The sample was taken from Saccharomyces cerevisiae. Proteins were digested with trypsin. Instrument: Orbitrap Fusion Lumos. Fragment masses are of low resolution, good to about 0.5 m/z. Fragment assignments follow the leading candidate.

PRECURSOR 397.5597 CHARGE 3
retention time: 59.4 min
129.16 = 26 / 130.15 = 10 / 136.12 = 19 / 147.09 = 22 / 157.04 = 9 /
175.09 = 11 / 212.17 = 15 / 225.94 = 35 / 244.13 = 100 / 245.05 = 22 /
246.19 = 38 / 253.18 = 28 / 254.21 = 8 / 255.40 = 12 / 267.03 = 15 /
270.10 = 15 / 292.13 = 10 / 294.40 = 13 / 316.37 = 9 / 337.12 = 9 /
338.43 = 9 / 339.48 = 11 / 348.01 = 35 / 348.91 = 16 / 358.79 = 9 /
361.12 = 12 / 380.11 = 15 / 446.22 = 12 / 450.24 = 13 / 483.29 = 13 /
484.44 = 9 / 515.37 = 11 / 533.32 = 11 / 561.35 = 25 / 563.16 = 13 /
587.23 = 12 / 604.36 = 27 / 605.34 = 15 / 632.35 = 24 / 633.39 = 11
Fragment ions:
147.09  y1
244.13  y2
446.22  y4
270.10  b2
561.35  b4
632.35  b5
253.18  b2-NH3
533.32  a4
136.12  Imm-Y
633.39  b5 13C
Leading candidate: IRYQALSDPK
Estimated confidence: 0.99
Not ruled out: none close
Modified residues: none; Formula: C53H87N15O16; Share of listed intensity explained: 37%; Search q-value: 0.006; Species: Saccharomyces cerevisiae